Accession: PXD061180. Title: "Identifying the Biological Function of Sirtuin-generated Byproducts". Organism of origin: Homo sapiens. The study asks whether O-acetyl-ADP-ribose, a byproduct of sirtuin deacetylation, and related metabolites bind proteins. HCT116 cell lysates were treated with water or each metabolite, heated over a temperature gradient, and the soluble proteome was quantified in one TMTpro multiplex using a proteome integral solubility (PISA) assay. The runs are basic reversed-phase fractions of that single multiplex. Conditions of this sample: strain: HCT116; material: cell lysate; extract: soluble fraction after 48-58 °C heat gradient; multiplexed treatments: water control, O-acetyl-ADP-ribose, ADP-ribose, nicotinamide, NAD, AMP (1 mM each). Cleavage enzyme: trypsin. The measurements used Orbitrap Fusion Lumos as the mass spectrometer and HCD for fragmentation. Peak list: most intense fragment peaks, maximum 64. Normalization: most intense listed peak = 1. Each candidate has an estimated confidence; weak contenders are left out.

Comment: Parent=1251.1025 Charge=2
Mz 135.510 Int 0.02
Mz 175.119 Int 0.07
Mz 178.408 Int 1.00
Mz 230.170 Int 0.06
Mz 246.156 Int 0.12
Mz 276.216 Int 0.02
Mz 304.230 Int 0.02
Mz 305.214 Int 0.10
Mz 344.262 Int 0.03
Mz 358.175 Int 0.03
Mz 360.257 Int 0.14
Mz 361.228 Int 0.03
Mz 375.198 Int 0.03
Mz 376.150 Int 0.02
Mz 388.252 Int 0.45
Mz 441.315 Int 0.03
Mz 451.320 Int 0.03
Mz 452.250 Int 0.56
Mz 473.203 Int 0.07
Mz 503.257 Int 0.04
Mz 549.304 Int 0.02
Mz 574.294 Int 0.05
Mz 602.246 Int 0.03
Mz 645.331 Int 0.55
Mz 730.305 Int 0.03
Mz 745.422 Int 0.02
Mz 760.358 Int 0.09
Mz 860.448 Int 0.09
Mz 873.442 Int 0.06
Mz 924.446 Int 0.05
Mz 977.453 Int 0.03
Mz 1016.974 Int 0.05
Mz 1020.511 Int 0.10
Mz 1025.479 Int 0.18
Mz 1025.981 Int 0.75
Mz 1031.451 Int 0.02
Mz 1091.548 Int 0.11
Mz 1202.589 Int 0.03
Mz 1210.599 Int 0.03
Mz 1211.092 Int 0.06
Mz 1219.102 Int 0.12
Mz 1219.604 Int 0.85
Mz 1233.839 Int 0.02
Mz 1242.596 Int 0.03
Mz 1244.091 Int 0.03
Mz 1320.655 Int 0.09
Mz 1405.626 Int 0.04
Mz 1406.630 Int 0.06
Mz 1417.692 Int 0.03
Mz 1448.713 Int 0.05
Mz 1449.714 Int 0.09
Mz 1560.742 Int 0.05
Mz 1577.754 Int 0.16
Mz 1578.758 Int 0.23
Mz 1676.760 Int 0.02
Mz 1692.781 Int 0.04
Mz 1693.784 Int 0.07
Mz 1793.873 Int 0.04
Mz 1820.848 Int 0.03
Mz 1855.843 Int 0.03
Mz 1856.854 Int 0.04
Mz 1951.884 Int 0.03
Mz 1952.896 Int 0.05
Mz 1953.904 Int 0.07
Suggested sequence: (tmtpro)-M(ox)PPYDEQTQAFIDAAQEAR [near certain, 99%]
PTMs: a TMTpro tag on the N-terminus and oxidation on M1
Elemental formula: C102[13C]7H166N26[15N]2O37S
Precursor error: +1.6 ppm
Bonds covered: 18 of 18
Protein: Glucosidase 2 subunit beta (PRKCSH, P14314)
Position in protein: 356-374
Protein's organism: Homo sapiens
Measured neutral mass: 2500.190 Da
Fragment ions: 1219.604 -> y11, 452.250 -> b1, 645.331 -> y6, 1578.758 -> y14 isotope, 1025.479 -> y18^2+, 1577.754 -> y14, 1219.102 -> p-CH4SO^2+, 246.156 -> y2, 1091.548 -> y10, 305.214 -> tag ion, 1020.511 -> y9, 860.448 -> b5-CH4SO, 1320.655 -> y12, 760.358 -> y7, 1449.714 -> y13 isotope, 1693.784 -> y15 isotope, 175.119 -> y1, 473.203 -> int PPYD, 1953.904 -> y17 isotope, 873.442 -> y8, 924.446 -> b5, 574.294 -> y5, 1016.974 -> y18-NH3^2+, 1448.713 -> y13, 1952.896 -> y17, 1560.742 -> y14-NH3, 1856.854 -> b13, 1692.781 -> y15, 503.257 -> y4, 730.305 -> int PPYDEQ, 375.198 -> y3, 1202.589 -> y11-NH3, 1417.692 -> b10-CH4SO, 1242.596 -> p-NH3^2+, 358.175 -> y3-NH3, 602.246 -> int PPYDE, 1855.843 -> y16, 745.422 -> b4-CH4SO, 376.150 -> int PYD, 549.304 -> b2